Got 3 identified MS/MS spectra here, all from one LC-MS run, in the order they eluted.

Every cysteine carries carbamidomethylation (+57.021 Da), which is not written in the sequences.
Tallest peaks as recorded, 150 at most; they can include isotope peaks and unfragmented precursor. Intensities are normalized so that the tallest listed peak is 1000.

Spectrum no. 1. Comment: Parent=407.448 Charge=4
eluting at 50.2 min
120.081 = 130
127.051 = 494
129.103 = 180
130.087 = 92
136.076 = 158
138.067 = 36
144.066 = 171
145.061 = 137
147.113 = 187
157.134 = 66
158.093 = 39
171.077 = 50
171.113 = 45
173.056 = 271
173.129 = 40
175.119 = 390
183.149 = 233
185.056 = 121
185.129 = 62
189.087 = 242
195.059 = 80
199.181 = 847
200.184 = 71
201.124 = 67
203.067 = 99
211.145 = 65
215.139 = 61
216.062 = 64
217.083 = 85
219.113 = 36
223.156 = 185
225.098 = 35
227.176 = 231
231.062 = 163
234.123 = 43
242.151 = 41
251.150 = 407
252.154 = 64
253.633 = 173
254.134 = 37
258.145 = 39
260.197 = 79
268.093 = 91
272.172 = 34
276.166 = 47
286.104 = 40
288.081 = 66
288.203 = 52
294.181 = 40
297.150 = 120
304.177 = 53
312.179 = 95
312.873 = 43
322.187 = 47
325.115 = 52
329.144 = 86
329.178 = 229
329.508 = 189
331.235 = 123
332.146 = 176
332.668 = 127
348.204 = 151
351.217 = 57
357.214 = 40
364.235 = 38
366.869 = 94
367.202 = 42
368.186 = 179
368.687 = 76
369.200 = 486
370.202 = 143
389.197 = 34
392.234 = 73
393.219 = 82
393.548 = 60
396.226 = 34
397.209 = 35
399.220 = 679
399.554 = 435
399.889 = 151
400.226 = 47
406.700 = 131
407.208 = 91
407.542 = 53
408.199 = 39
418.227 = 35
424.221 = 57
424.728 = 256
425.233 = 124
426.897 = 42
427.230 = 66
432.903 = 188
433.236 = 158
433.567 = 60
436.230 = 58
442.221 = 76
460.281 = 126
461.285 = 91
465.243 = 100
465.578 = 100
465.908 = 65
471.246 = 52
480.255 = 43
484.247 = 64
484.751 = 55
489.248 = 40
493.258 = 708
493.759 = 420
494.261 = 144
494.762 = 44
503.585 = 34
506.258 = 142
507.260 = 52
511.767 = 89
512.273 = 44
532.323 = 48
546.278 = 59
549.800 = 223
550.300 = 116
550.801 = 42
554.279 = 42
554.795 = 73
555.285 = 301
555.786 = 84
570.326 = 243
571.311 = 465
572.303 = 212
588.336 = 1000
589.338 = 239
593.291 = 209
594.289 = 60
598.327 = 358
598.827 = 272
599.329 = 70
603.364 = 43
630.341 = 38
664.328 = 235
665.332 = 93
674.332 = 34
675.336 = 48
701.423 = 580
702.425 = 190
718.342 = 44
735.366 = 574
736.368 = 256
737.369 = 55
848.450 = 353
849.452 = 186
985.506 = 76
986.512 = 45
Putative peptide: [Carbamyl]-GDDTPLHLAASHGHR
Confidence: confident, 99%
Other possibilities: none found
Mods: carbamylation on the N-terminus
Calculated mass: 1625.7659 Da
Protein's organism: Homo sapiens
Labelled peaks:
mz,ion
493.258,y9²⁺
399.220,y11³⁺
735.366,y7
369.200,y3
399.554,y11³⁺ isotope
493.759,y9²⁺ isotope
175.119,y1
598.327,y11²⁺
848.450,y8
598.827,y11²⁺ isotope
736.368,y7 isotope
424.728,y8²⁺
664.328,y6
329.178,y9³⁺
549.800,y10²⁺
593.291,y5
432.903,y12³⁺
849.452,y8 isotope
368.186,y7²⁺
332.146,internal HGH
253.633,y4²⁺
433.236,y12³⁺ isotope
399.889,y11³⁺ 2nd isotope
348.204,internal PLH
494.261,y9²⁺ 2nd isotope
370.202,y3 isotope
506.258,y4
332.668,y6²⁺
425.233,y8²⁺ isotope
297.150,y5²⁺
550.300,y10²⁺ isotope
312.179,y2
366.869,y10³⁺
665.332,y6 isotope
461.285,internal PLHL
368.687,y7²⁺ isotope
985.506,y9
599.329,y11²⁺ 2nd isotope
216.062,b2
594.289,y5 isotope
433.567,y12³⁺ 2nd isotope
737.369,y7 2nd isotope
507.260,y4 isotope
471.246,y13³⁺
532.323,internal PLHLA
322.187,internal HLA
400.226,y11³⁺ 3rd isotope
986.512,y9 isotope
494.762,y9²⁺ 3rd isotope
718.342,y7-NH3
603.364,internal PLHLAA
367.202,y10³⁺ isotope
550.801,y10²⁺ 2nd isotope
158.093,y1-NH3
364.235,internal LHL
254.134,y4²⁺ isotope

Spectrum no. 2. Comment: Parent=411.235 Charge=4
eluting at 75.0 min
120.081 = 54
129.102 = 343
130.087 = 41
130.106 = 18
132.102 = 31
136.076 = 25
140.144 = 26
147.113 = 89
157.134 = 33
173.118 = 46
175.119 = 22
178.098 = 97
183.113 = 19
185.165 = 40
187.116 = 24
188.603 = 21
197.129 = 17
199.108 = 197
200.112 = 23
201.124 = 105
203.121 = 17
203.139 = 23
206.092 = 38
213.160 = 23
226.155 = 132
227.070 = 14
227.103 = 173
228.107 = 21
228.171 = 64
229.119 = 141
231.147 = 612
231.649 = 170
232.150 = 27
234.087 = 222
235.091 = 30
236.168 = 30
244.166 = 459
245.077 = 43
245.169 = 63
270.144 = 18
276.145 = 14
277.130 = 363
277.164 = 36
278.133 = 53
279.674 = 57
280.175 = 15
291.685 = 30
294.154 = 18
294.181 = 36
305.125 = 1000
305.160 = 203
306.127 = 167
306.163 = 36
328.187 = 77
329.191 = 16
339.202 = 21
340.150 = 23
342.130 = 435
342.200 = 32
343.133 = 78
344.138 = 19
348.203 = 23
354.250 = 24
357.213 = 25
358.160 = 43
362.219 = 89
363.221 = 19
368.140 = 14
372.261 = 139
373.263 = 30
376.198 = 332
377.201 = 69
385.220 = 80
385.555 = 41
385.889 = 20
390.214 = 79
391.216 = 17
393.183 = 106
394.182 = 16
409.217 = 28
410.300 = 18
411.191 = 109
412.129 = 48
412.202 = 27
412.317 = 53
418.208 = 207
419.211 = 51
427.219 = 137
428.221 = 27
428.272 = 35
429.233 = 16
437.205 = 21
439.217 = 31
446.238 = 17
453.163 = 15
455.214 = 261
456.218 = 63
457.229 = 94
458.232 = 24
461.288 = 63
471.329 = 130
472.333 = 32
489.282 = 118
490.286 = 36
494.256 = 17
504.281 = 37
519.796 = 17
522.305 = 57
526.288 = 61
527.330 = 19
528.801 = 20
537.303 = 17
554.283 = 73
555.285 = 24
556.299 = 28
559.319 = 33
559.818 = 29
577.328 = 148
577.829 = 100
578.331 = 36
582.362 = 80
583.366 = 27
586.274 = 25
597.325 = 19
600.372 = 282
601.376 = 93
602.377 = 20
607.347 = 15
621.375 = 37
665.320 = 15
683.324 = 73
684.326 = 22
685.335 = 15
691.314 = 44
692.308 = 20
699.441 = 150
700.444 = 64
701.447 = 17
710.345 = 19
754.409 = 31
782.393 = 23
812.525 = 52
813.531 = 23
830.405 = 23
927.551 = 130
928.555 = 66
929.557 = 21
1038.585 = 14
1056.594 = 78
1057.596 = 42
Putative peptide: [Acetyl]-VYALPEDLVEVKPK
Confidence: fairly confident, 90%
Other possibilities: none found
Mods: acetylation on the N-terminus
Calculated mass: 1640.9025 Da
Protein's organism: Homo sapiens
Labelled peaks:
mz,ion
244.166,y2
342.130,internal PED
129.102,y1-H2O
600.372,y5
455.214,internal LPED
699.441,y6
577.328,y10²⁺
372.261,y3
226.155,y2-H2O
927.551,y8
471.329,y4
577.829,y10²⁺ isotope
457.229,internal EDLV
601.376,y5 isotope
147.113,y1
385.220,y10³⁺
582.362,y5-H2O
1056.594,y9
343.133,internal PED isotope
328.187,internal DLV
554.283,internal PEDLV
683.324,internal PEDLVE
928.555,y8 isotope
700.444,y6 isotope
245.169,y2 isotope
456.218,internal LPED isotope
812.525,y7
358.160,internal EDL
1057.596,y9 isotope
130.087,y1-NH3
385.555,y10³⁺ isotope
578.331,y10²⁺ 2nd isotope
472.333,y4 isotope
342.200,internal LVE
373.263,y3 isotope
291.685,y5-H2O²⁺
236.168,y4²⁺
583.366,y5-H2O isotope
357.213,internal EVK
136.076,Y immonium
354.250,y3-H2O
555.285,internal PEDLV isotope
458.232,internal EDLV isotope
813.531,y7 isotope
340.150,internal EDL-H2O
684.326,internal PEDLVE isotope
929.557,y8 2nd isotope
339.202,internal EVK-H2O
385.889,y10³⁺ 2nd isotope
528.801,y9²⁺
602.377,y5 2nd isotope
344.138,internal PED 2nd isotope
130.106,y1-H2O isotope
519.796,y9-H2O²⁺
701.447,y6 2nd isotope
329.191,internal DLV isotope
685.335,internal PEDLVE 2nd isotope
1038.585,y9-H2O

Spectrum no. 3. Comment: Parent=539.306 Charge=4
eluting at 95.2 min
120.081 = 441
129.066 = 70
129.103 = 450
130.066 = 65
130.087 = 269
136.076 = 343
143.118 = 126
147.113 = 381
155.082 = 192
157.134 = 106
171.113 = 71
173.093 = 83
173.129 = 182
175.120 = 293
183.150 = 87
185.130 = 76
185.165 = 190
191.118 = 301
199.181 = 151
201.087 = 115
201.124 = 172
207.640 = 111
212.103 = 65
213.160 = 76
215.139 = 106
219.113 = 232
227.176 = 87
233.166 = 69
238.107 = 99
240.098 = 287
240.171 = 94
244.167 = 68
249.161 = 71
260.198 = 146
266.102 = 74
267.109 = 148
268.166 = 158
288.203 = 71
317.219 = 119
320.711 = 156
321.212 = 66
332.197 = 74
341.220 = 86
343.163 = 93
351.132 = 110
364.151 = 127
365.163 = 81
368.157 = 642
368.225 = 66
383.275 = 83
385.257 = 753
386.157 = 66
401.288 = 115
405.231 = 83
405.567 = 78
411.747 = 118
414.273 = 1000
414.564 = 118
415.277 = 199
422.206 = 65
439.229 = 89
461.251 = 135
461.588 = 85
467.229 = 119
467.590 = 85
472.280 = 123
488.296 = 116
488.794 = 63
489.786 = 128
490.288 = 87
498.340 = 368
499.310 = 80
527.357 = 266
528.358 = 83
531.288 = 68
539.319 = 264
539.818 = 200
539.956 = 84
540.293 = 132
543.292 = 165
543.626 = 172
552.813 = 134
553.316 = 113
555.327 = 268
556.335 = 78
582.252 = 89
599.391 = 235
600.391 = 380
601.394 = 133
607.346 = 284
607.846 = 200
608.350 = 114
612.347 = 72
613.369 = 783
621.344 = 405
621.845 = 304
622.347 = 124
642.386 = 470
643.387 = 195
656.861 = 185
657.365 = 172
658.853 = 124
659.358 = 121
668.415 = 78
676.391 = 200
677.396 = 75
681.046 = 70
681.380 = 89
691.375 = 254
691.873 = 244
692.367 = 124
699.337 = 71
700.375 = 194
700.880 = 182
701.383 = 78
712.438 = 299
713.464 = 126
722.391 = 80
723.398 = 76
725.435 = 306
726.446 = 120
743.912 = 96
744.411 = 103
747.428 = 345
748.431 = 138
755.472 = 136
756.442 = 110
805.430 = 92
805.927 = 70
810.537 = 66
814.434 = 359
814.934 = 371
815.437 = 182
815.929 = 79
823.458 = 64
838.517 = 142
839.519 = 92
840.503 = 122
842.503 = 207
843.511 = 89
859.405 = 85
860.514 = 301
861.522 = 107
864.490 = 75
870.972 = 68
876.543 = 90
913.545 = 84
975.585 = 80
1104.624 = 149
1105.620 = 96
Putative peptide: IIRN[Deamidated]GIGIHEHASIDLPGIK
Confidence: confident, 99%
Other possibilities: none found
Mods: deamidation on N4
Calculated mass: 2153.1957 Da
Protein's organism: Homo sapiens
Labelled peaks:
mz,ion
414.273,y4
642.386,y6
129.103,y1-H2O
621.344,b11²⁺
147.113,y1
814.934,b15²⁺ isotope
814.434,b15²⁺
725.435,b7
621.845,b11²⁺ isotope
130.087,y1-NH3
555.327,b5
527.357,y5
691.375,b13-H2O²⁺
691.873,b13-H2O²⁺ isotope
842.503,y8
415.277,y4 isotope
643.387,y6 isotope
700.375,b13²⁺
656.861,b12²⁺
700.880,b13²⁺ isotope
815.437,b15²⁺ 2nd isotope
657.365,b12²⁺ isotope
543.626,b15³⁺ isotope
543.292,b15³⁺
268.166,internal LPG
199.181,a2
1104.624,b10
260.198,y2
838.517,b8
755.472,y7
552.813,b10²⁺
622.347,b11²⁺ 2nd isotope
658.853,y12²⁺
659.358,y12²⁺ isotope
317.219,y3
414.564,b11³⁺
488.296,b9²⁺
553.316,b10²⁺ isotope
207.640,y4²⁺
744.411,y14²⁺ isotope
1105.620,b10 isotope
743.912,y14²⁺
343.163,internal N[Deamidated]GIG
805.430,b15-H2O²⁺
839.519,b8 isotope
843.511,y8 isotope
681.380,y19³⁺ isotope
227.176,b2
341.220,internal GIGI
913.545,y9
528.358,y5 isotope
383.275,b3
975.585,b9
556.335,b5 isotope
668.415,b6
701.383,b13²⁺ 2nd isotope
805.927,b15-H2O²⁺ isotope
681.046,y19³⁺
870.972,b16²⁺
488.794,b9²⁺ isotope

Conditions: The sample was obtained from Homo sapiens. Protease used: trypsin. Fragmentation was carried out by HCD.